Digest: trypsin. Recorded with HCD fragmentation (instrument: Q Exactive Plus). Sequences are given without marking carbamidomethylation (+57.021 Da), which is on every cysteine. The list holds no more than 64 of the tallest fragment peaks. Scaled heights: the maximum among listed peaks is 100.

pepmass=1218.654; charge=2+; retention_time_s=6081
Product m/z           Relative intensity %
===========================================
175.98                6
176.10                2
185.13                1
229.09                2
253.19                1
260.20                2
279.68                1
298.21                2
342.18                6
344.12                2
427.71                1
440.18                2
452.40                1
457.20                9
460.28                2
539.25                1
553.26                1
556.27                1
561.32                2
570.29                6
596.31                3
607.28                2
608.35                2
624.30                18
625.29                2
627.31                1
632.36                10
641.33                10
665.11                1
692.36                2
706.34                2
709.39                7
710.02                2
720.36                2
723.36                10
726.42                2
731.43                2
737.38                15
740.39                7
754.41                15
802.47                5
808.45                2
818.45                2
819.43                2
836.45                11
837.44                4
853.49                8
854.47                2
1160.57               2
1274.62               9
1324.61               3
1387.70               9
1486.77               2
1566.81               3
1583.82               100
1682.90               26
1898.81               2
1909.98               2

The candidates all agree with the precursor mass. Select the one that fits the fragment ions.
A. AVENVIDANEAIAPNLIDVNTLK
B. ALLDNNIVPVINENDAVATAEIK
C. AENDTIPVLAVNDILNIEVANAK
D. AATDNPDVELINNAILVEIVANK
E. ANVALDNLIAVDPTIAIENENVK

B = ALLDNNIVPVINENDAVATAEIK.

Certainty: 99%
Peak assignments: 260.20 -> y2 | 460.28 -> y4 | 561.32 -> y5 | 632.36 -> y6 | 731.43 -> y7 | 802.47 -> y8 | 1160.57 -> y11 | 1274.62 -> y12 | 1387.70 -> y13 | 1486.77 -> y14 | 1583.82 -> y15 | 1682.90 -> y16 | 185.13 -> b2 | 298.21 -> b3 | 641.33 -> b6 | 754.41 -> b7 | 853.49 -> b8 | 1566.81 -> y15-NH3 | 624.30 -> b6-NH3 | 737.38 -> b7-NH3 | 836.45 -> b8-NH3 | 726.42 -> a7 | 229.09 -> int. NN | 342.18 -> int. NNI | 344.12 -> int. DNN | 457.20 -> int. LDNN